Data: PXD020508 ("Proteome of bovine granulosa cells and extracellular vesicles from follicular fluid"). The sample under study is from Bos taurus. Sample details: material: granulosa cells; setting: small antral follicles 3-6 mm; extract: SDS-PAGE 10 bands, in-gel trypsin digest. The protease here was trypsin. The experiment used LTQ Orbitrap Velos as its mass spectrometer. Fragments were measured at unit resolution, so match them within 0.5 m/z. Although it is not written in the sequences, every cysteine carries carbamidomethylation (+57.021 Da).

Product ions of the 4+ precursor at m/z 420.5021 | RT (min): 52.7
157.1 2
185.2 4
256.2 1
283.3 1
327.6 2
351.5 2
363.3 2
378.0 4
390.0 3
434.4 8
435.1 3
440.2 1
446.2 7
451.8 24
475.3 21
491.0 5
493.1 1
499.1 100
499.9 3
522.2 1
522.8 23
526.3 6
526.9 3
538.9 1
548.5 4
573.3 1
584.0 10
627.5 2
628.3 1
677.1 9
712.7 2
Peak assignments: 378.0 [y6++], 434.4 [y7++ +I], 491.0 [y8++ +L], 526.3 [y9++ +A], 584.0 [y10++ +D], 677.1 [y11++ +W], 451.8 [y11+++], 712.7 [y12++ +A], 475.3 [y12+++], 522.8 [y14+++ +AA], 185.2 [b2 +LA], 499.1 [y4 or y13+++]
Top hit: LAAAWDALIVRPARR
Certainty: 0.99
Modifications: none
Formula: C76H127N25O18
Theoretical neutral mass: 1677.9791 Da
Precursor mass error: +0.1 ppm
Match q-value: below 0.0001
Protein match: ADP-dependent glucokinase (ADPGK, A2VE47)
Measured neutral mass: 1677.979 Da